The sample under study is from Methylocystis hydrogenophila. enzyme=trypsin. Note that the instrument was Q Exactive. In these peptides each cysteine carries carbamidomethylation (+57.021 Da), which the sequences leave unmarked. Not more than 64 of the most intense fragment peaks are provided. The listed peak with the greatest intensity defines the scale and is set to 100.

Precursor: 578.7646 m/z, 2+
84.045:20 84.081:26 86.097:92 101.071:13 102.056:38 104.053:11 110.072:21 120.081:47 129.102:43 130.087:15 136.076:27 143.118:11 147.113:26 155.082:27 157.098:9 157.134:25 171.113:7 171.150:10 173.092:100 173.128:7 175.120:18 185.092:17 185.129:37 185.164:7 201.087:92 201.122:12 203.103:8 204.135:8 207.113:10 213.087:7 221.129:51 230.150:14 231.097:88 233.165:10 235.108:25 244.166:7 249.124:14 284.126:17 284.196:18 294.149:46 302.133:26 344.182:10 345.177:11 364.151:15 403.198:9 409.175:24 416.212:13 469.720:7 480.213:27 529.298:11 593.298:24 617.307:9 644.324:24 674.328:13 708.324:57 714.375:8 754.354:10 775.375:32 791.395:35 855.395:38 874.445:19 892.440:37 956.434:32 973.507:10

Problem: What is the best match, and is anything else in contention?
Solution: AETFDLADM(ox)K (confidence 99%)

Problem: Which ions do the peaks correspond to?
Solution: 147.113 [y_1]; 294.149 [y_2]; 409.175 [y_3]; 480.213 [y_4]; 593.298 [y_5]; 708.324 [y_6]; 855.395 [y_7]; 956.434 [y_8]; 201.087 [b_2]; 302.133 [b_3]; 129.102 [y_1-18]; 130.087 [y_1-17]; 230.150 [y_2-64]; 345.177 [y_3-64]; 416.212 [y_4-64]; 529.298 [y_5-64]; 644.324 [y_6-64]; 791.395 [y_7-64]; 892.440 [y_8-64]; 469.720 [y_8-18^2+]; 284.126 [b_3-18]; 173.092 [a_2]; 157.134 [internal LA-28]; 185.129 [internal LA]; 203.103 [internal ET-28]; 213.087 [internal ET-18]; 221.129 [internal TF-28]; 231.097 [internal ET]; 249.124 [internal TF]; 364.151 [internal TFD]; 84.045 [E-18 immonium]; 84.081 [K-17 immonium]; 86.097 [L/I immonium]; 102.056 [E immonium]; 104.053 [M immonium]; 120.081 [F immonium]

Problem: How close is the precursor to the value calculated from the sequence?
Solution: theoretical_mz=578.7632; error=+2.5 ppm.